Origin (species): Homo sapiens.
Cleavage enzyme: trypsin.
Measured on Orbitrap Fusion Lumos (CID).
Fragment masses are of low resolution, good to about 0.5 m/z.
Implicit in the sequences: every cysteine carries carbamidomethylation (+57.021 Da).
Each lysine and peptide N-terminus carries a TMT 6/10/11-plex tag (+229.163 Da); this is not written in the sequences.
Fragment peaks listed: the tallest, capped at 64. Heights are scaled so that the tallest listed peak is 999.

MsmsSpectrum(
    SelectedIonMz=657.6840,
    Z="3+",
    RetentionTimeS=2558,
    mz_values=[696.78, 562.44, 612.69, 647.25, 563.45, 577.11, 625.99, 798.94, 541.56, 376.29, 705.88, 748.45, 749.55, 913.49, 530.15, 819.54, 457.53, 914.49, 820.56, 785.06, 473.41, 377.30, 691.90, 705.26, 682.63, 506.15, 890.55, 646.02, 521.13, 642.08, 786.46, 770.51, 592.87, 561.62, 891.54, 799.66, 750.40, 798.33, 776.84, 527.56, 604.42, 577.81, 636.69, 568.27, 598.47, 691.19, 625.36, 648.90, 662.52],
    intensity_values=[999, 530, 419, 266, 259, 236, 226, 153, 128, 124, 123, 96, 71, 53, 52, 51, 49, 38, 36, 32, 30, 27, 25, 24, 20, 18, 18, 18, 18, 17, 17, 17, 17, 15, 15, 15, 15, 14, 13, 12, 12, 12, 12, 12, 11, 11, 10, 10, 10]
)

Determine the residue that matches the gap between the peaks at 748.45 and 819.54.
The match is alanine (A): gap 71.09, residue mass 71.04.

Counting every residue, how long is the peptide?
14 residues in total.

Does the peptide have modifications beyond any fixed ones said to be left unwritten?
Modifications to report: none.

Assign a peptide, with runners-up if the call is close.
EHSSDQPAAASVWK, confident

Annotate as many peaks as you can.
376.29 -> y1, 377.30 -> y1 iso1, 541.56 -> b8++, 562.44 -> y2, 563.45 -> y2 iso1, 577.11 -> b9++, 612.69 -> b10++, 647.25 -> b11-H2O++ or b11-NH3++, 696.78 -> b12-H2O++ or b12-NH3++, 705.26 -> b12++, 748.45 -> y4, 819.54 -> y5, 913.49 -> b6, 914.49 -> b6 iso1

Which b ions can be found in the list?
b6, b8, b9, b10 and b12.

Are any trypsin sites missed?
Missed sites: 0.

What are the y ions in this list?
y1, y2, y4 and y5.